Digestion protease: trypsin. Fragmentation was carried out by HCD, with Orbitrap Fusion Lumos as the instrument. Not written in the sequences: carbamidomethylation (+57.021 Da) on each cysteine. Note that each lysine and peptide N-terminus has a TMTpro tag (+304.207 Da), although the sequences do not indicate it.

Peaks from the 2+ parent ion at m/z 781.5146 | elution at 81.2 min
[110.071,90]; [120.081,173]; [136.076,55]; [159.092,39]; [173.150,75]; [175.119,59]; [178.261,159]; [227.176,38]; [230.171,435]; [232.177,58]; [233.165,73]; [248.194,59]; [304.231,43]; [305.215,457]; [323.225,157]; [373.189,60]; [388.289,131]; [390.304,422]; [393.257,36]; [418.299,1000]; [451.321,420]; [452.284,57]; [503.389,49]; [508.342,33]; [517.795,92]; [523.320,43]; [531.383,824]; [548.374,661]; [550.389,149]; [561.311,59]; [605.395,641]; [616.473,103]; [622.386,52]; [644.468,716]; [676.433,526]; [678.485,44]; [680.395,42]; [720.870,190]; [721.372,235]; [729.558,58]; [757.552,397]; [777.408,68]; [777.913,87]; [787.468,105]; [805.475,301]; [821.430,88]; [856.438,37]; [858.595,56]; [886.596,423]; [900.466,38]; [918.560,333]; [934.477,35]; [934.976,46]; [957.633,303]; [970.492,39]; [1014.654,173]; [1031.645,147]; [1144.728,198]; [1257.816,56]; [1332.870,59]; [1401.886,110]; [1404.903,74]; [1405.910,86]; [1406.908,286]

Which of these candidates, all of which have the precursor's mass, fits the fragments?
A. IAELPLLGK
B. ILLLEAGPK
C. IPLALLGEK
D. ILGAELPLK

The answer is ILLLEAGPK, option B.

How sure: almost certain, 99%
Matched peaks:
* 451.32 = y1 +K
* 548.37 = y2 +P
* 605.40 = y3 +G
* 676.43 = y4 +A
* 805.48 = y5 +E
* 918.56 = y6 +L
* 1031.65 = y7 +L
* 1144.73 = y8 +L
* 418.30 = b1 +I
* 531.38 = b2 +L
* 644.47 = b3 +L
* 757.55 = b4 +L
* 886.60 = b5 +E
* 957.63 = b6 +A
* 1014.65 = b7 +G
* 787.47 = y5-18
* 390.30 = a1
* 503.39 = a2
* 616.47 = a3
* 729.56 = a4
* 858.60 = a5
* 227.18 = internal-LL
* 305.22 = whole tag